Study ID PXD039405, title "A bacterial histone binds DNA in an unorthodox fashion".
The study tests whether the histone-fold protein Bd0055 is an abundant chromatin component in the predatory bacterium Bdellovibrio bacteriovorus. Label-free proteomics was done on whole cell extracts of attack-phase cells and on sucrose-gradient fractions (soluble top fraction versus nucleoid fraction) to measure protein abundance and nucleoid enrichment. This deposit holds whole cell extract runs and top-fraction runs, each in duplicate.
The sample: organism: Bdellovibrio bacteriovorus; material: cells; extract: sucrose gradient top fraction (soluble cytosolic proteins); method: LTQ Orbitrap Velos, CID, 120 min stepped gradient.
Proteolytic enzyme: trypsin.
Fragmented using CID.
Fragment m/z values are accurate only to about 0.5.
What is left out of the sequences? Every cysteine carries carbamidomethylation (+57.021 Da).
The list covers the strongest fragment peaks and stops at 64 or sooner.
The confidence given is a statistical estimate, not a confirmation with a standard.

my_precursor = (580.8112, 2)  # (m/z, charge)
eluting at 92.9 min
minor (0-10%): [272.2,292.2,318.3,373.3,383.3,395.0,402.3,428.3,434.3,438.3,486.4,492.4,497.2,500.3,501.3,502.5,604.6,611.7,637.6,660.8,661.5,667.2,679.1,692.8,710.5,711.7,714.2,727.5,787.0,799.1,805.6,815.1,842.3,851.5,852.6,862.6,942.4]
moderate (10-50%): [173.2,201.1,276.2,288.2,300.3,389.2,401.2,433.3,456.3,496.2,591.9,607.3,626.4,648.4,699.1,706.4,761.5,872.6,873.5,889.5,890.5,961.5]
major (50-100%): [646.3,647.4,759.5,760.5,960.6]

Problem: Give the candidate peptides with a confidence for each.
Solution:
  TVAEIEELTR, probability 99%

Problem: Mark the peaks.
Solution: 276.2 y2; 389.2 y3; 647.4 y5; 760.5 y6; 889.5 y7; 960.6 y8; 201.1 b2; 272.2 b3; 401.2 b4; 500.3 y4-H2O; 872.6 y7-NH3; 383.3 b4-H2O; 173.2 a2; 373.3 a4; 486.4 a5; 402.3 b4 isotope; 648.4 y5 isotope; 761.5 y6 isotope; 873.5 y7-NH3 isotope; 890.5 y7 isotope; 961.5 y8 isotope

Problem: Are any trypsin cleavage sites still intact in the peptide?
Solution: There are none.